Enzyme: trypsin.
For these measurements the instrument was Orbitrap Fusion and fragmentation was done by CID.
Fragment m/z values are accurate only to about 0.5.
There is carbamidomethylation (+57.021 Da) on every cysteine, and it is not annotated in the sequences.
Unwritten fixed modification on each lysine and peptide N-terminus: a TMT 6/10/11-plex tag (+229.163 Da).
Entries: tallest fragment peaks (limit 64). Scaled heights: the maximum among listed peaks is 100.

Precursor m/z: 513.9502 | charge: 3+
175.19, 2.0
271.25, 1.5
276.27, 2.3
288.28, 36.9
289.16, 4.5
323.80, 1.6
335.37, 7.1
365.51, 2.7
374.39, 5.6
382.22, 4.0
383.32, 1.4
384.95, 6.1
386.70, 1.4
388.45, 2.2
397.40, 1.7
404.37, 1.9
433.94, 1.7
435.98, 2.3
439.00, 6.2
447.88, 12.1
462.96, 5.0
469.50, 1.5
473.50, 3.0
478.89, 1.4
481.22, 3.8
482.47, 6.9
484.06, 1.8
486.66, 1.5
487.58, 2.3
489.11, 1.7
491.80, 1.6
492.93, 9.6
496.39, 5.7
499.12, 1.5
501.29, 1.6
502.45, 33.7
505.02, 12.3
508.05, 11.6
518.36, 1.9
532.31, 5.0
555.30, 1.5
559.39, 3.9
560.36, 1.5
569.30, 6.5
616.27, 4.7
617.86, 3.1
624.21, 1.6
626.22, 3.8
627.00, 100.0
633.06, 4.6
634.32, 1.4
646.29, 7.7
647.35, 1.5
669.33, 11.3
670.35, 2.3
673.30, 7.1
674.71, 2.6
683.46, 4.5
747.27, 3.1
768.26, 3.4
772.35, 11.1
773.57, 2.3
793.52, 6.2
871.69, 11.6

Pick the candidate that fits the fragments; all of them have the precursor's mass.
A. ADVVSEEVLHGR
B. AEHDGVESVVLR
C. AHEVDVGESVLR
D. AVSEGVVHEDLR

D fits best.

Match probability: 0.99
Marked peaks: y2+ at 288.28, b2-H2O+ at 382.22, b2-H2O+ M+1 at 383.32, y6++ at 384.95, y8++ at 462.96, b8++ at 505.02, parent-H2O+++ at 508.05, y4+ at 532.31, b9++ at 569.30, b4+ at 616.27, b10++ at 627.00, y5+ at 669.33, y5+ M+1 at 670.35, b5+ at 673.30, b11++ at 683.46, y6+ at 768.26, b6+ at 772.35, b7+ at 871.69